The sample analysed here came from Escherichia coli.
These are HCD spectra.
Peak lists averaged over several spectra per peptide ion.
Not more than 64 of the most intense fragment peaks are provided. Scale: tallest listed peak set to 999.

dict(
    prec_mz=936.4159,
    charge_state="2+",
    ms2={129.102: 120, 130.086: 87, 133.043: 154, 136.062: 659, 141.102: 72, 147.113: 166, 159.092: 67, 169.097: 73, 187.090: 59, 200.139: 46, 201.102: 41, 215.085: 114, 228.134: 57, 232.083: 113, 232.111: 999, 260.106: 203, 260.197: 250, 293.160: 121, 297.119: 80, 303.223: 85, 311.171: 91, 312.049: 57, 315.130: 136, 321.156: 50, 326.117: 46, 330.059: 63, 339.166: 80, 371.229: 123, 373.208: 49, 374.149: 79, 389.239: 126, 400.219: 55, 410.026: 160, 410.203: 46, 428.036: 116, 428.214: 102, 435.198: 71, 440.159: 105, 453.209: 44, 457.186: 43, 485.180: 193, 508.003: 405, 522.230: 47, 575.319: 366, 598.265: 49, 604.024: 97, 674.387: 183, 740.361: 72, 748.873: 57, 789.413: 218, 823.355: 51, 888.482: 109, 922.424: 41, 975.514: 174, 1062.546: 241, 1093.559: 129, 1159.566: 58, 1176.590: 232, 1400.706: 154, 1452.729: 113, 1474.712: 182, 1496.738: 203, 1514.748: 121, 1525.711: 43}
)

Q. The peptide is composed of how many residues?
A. Peptide length = 15 residues.

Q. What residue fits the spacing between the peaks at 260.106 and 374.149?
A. Gap: 114.043 | Match: asparagine (N) | Residue mass: 114.043

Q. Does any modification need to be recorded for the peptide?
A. The answer is yes: carbamidomethylation on C1 and phosphorylation on S7.

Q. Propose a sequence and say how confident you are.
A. C[Carbamidomethyl]VNELNS[Phospho]SVDVWELK
Reliability: 0.95

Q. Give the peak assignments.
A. 129.102 -> y1-H2O | 130.086 -> y1-NH3 | 133.043 -> a1 | 147.113 -> y1 | 159.092 -> immonium W | 200.139 -> int LN-CO | 228.134 -> int LN | 232.111 -> a2 | 260.106 -> b2 | 260.197 -> y2 | 371.229 -> y3-H2O | 374.149 -> b3 | 389.239 -> y3 | 485.180 -> b4-H2O | 575.319 -> y4 | 598.265 -> b5-H2O | 674.387 -> y5 | 789.413 -> y6 | 888.482 -> y7 | 975.514 -> y8 | 1400.706 -> y12-H3PO4 | 1514.748 -> y13-H3PO4

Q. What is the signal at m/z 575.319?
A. The ion at m/z 575.319 is y4, corresponding to the last 4 residues (WELK), charge 1+.

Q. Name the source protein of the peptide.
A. 6-phosphogluconolactonase (pgl, P52697), residues 192 to 206.